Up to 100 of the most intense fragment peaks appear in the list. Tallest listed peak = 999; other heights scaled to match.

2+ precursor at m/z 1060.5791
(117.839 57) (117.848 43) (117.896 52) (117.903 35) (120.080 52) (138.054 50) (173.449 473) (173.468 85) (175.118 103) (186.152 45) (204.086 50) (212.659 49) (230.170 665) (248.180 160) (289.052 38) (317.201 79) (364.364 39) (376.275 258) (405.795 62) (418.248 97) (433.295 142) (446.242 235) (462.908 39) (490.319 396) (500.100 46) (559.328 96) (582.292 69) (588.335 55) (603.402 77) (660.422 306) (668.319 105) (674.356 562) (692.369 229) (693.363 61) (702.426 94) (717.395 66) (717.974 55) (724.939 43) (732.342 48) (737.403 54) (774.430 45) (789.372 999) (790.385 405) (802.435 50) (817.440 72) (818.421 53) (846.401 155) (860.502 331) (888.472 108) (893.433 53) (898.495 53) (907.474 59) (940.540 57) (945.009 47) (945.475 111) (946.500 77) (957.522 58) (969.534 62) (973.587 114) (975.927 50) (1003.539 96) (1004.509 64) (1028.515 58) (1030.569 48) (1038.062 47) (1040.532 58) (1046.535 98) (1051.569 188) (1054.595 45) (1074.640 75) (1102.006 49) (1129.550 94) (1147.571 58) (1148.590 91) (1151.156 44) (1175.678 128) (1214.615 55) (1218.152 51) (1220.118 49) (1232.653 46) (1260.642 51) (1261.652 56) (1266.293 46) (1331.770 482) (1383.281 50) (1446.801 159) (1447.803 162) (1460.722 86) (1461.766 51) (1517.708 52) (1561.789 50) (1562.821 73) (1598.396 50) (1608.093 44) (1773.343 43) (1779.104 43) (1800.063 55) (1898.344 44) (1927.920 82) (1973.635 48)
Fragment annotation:
376.28,y1
433.30,y2
490.32,y3
603.40,y4
660.42,y5
860.50,y7
973.59,y8
1074.64,y9
1175.68,y10
588.34,y10^2+
1331.77,y12
1446.80,y13
317.20,b1
446.24,b2
559.33,b3
674.36,b4
789.37,b5
846.40,b6
945.48,b7
1046.54,b8
1147.57,b9
1260.64,b10
1460.72,b12
1028.52,b8-H2O
1129.55,b9-H2O
418.25,a2
1232.65,a10
1051.57,prec-H2O^2+
230.17,tag ion
1261.65,b10 isotope
1447.80,y13 isotope
What it could be:
1. [TMT6plex]-SELDN[Deamidated]GVTTIAEGIGGK[TMT6plex] [99%]
PTMs: a TMT 6/10/11-plex tag on the N-terminus, deamidation on N5 and a TMT 6/10/11-plex tag on K17; Chemical formula: C85[13C]8H156N20[15N]2O33; Error: +1.0 ppm; Share of listed intensity explained: 56%; Backbone bonds with an ion: 15 of 16; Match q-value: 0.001; Precursor neutral mass: 2119.144 Da; Order not fixed by the main ion series: A11-E12

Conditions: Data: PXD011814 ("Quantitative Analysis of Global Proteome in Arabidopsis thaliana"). Sample organism: Arabidopsis thaliana. Experimental condition: material: seedling. The proteins had been digested by trypsin. Which instrument and fragmentation? Q Exactive and HCD.